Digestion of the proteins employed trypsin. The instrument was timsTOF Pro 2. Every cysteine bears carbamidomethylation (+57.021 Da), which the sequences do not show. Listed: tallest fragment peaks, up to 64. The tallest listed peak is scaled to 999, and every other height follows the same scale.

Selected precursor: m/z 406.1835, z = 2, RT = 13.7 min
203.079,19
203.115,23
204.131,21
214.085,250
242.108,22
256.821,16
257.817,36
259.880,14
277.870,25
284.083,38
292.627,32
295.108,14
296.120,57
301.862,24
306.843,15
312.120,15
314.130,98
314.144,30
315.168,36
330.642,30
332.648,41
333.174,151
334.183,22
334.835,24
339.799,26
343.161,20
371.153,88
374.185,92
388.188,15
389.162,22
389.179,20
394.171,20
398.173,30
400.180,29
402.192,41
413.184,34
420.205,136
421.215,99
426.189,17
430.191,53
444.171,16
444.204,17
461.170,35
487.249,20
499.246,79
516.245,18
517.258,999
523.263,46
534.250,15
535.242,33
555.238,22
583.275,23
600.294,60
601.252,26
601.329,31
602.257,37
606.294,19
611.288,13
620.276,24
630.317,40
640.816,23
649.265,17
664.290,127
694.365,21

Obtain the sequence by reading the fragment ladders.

A precursor at m/z 406.1835 with charge 2+ means a neutral mass of 810.352 Da.

The y ladder begins at 19.018 (water plus a proton) and is read from the C-terminus:
y2 204.131: +185.113 = a gap that could be G + K
y3 333.174: +129.043 = E
y4 420.205: +87.031 = S
y5 517.258: +97.053 = P
y6 664.290: +147.032 = M(+15.99)
Beyond the last y ion, up to the whole peptide (MH+): 147.07 = F

Partial sequence: FM[Oxidation]PSE[gap 185.113].

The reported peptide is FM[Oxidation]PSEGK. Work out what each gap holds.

GK weighs 185.116, for the gap of 185.113.
Whole peptide: calculated 810.358 Da, measured 810.352.

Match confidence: 0.99
Peak annotations:
204.131,y2
333.174,y3
420.205,y4
517.258,y5
664.290,y6
332.648,y6++
295.108,b2
315.168,y3-H2O
402.192,y4-H2O
499.246,y5-H2O
600.294,y6-CH4SO
601.252,b6-CH4SO
374.185,precursor-CH4SO++
296.120,internal PSE-H2O
314.130,internal PSE
371.153,internal PSEG